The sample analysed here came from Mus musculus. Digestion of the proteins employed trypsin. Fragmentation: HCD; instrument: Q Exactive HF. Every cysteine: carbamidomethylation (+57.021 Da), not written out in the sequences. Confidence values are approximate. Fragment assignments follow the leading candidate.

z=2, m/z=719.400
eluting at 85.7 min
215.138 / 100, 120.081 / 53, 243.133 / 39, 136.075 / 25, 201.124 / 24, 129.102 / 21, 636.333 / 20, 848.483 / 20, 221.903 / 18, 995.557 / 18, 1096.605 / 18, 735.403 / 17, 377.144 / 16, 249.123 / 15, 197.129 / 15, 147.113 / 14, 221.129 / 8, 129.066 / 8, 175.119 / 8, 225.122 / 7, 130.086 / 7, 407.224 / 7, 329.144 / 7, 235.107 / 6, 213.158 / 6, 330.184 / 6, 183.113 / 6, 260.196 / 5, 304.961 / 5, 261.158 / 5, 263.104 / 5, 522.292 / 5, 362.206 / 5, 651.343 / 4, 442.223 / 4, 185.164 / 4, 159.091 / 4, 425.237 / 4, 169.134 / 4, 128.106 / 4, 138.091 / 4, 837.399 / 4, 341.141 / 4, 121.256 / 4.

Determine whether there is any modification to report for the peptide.
Modifications to report: none.

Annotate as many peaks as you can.
147.113 -> y1, 260.196 -> y2, 522.292 -> y4, 636.333 -> y5, 735.403 -> y6, 848.483 -> y7, 995.557 -> y8, 1096.605 -> y9, 243.133 -> b2, 129.102 -> y1-18, 130.086 -> y1-17, 225.122 -> b2-18, 425.237 -> b4-18, 215.138 -> a2, 183.113 -> internal VT-18, 185.164 -> internal IV-28, 201.124 -> internal VT, 213.158 -> internal IV, 221.129 -> internal TF-28, 235.107 -> internal DF-28, 249.123 -> internal TF, 261.158 -> internal FL, 263.104 -> internal DF, 329.144 -> internal VND, 362.206 -> internal TFL, 377.144 -> internal NDF, 120.081 -> imm. F

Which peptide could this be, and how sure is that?
1) EIVTFLVNDFLK [99%]

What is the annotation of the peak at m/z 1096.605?
The signal at m/z 1096.605 corresponds to y9, namely the last 9 residues (TFLVNDFLK), charge 1+.

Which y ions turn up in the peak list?
y1, y2, y4, y5, y6, y7, y8 and y9.

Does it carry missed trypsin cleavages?
No, none.

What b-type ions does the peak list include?
b2.